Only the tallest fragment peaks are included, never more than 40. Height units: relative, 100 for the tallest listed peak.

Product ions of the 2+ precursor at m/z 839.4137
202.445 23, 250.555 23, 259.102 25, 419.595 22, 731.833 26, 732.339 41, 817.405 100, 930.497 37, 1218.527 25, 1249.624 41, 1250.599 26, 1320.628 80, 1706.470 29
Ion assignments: 259.102 -> b3, 817.405 -> y7, 930.497 -> y8, 1249.624 -> y11, 1320.628 -> y12
Candidate: SGNVAGDFLPSESELR (90%)
Modifications: none; Formula: C71H112N20O27; Monoisotopic mass: 1676.8006 Da; Precursor error: +7.3 ppm; Matched intensity: 57%; Bonds covered: 5 of 15; From protein: HTH gntR-type domain-containing protein (CPZ25_016770, A0A4V1GMD5); Species: Eubacterium maltosivorans; Measured neutral mass: 1676.813 Da; Residues the ladder does not order: S1-N3, G6-F8, P10-R16

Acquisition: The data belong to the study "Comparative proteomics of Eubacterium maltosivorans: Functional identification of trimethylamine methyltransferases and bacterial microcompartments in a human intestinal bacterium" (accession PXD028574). Origin (species): Eubacterium maltosivorans. Digested with trypsin. Instrument and fragmentation method: Orbitrap Exploris 480, HCD.